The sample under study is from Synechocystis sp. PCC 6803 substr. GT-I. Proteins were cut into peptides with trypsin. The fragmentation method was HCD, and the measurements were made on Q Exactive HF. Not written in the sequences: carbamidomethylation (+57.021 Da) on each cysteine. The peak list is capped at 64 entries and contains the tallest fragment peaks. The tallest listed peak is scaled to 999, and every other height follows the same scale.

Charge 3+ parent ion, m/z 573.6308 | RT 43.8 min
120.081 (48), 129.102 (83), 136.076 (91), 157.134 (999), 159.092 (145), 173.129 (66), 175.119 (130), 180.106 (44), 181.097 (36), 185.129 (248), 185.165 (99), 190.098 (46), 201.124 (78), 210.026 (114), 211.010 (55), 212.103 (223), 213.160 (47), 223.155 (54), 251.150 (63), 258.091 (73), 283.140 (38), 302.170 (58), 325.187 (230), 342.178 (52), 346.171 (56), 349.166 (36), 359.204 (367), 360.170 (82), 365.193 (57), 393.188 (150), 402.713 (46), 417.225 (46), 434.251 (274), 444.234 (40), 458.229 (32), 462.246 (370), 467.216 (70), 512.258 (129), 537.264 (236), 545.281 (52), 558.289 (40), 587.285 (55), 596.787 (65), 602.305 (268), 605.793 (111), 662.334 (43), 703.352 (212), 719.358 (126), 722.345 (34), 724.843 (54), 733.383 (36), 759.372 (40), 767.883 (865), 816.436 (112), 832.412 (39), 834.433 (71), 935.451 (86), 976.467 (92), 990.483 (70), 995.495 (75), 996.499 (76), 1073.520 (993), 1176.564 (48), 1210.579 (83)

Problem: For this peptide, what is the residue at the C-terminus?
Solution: Arginine [R].

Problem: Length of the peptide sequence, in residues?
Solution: 15 residues long.

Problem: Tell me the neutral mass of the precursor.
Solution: 1717.871 Da; that is (m/z − 1.00728) times 3.

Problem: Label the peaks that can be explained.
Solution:
157.134,a2
159.092,Imm-W
175.119,y1
180.106,y3(2+)
185.129,b2
212.103,internal PN
223.155,internal LH-CO
251.150,internal LH
258.091,internal PC
325.187,internal LPN
342.178,y3-NH3
359.204,y3
365.193,internal NLH
462.246,internal PNLH
512.258,y13(3+)
537.264,y9(2+)
545.281,y4
596.787,y10-H2O(2+)
602.305,y5
605.793,y10(2+)
662.334,y11(2+)
703.352,y6
719.358,y12(2+)
759.372,y13-NH3(2+)
767.883,y13(2+)
816.436,y7
976.467,y8
1073.520,y9
1210.579,y10

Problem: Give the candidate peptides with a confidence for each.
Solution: ALPNLHPCLTGWPSR, 0.99